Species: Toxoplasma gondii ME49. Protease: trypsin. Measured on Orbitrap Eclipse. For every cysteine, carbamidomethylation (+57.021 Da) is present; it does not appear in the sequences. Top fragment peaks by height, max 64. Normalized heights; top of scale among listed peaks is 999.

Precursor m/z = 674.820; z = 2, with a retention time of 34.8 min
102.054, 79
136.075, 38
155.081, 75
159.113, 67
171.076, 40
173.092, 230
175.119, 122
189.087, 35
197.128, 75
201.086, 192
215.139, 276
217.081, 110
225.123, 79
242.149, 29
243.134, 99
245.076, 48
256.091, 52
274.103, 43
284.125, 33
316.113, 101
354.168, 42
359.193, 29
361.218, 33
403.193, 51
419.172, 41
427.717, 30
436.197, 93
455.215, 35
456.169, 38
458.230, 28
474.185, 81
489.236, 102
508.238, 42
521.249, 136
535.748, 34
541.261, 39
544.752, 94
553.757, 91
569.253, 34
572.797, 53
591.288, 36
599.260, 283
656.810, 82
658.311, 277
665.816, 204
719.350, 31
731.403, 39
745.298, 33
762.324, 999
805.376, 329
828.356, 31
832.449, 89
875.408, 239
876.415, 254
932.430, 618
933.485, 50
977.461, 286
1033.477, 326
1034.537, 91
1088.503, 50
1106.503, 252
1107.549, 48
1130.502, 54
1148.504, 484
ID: ELETAFHCSVR
How sure: 99%
Not ruled out: none
PTMs: only the fixed ones
Elemental formula: C57H89N17O19S
Bond coverage: 8 of 10
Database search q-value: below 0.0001
Protein: FUSE-binding protein 2 / KH-type splicing regulatory protein (FUBP2, A0A125YI48)
Taxon: Toxoplasma gondii
Neutral mass: 1347.625 Da
Order not fixed by the main ion series: E1-L2, S9-V10
Ion assignments:
y6 805.376
y8 977.461
y5 658.311
a2 215.139
y7 876.415
y9 1106.503
precursor-H2O++ 665.816
y4 521.249
y1 175.119
y8++ 489.236
b2 243.134
y9-H2O++ 544.752
y9++ 553.757
b2-H2O 225.123
a1 102.054
y6++ 403.193
y9-H2O 1088.503
b3-H2O 354.168
b4-H2O 455.215
y3 361.218